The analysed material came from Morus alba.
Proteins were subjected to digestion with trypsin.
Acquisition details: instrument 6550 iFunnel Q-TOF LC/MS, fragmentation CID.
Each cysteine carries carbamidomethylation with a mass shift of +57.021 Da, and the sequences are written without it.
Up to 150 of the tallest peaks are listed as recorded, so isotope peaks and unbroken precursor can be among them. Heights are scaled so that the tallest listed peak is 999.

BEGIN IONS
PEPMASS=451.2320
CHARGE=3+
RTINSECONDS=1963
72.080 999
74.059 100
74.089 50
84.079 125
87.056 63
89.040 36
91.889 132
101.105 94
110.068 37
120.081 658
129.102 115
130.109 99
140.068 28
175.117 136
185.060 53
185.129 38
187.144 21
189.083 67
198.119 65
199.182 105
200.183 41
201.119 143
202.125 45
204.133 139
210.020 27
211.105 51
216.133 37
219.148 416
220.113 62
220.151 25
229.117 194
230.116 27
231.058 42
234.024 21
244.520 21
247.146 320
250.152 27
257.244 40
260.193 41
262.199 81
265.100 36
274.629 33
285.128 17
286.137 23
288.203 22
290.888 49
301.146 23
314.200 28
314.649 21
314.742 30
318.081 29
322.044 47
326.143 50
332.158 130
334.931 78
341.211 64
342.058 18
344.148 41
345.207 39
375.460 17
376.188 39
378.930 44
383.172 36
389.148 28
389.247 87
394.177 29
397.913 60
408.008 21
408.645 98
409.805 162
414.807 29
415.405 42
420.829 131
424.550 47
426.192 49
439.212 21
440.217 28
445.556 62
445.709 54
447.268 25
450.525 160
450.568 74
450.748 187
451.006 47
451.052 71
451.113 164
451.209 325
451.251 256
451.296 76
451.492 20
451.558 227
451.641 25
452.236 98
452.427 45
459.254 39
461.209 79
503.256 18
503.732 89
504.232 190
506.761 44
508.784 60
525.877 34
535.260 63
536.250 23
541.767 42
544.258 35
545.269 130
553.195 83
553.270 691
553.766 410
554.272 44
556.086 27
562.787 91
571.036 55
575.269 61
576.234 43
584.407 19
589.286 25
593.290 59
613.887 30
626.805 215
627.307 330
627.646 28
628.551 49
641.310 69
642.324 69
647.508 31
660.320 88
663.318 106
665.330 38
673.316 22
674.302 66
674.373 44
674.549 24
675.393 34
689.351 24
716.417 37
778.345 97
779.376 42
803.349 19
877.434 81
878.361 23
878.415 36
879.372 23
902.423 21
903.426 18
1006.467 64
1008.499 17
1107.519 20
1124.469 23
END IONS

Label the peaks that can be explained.
72.08 V immonium, 74.06 y1^2, 101.11 K immonium, 120.08 F immonium, 129.10 y1-H2O, 204.13 y2, 211.11 internal VE-H2O, 219.15 a2, 220.15 a2 isotope, 229.12 internal VE, 247.15 b2, 301.15 y3-H2O, 376.19 internal FVE, 439.21 y8^2, 445.56 prec-NH3^3, 503.73 y9^2, 544.26 y10-H2O^2, 553.27 y10^2, 626.81 y11^2, 627.31 y11^2 isotope, 663.32 y6, 689.35 b6, 778.35 y7, 877.43 y8, 1006.47 y9

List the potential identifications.
VFVEVDTDKDGK - 99%